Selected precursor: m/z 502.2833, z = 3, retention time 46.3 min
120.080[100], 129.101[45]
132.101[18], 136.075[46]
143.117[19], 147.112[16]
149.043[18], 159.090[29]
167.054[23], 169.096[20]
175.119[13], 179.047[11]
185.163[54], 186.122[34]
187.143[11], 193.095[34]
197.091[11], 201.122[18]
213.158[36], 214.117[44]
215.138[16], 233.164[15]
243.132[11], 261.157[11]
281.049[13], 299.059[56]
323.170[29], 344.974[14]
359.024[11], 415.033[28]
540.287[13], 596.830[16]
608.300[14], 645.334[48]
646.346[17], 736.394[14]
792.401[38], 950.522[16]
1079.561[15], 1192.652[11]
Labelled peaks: none
Top candidate: unassigned

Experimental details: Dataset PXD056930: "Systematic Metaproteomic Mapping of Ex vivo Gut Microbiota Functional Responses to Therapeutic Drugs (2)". Sample details: organism: human gut metagenome; material: feces (ex vivo cultured gut microbiota). The peptides result from digestion with trypsin. Precursors were fragmented using HCD; instrument: Orbitrap Exploris 480.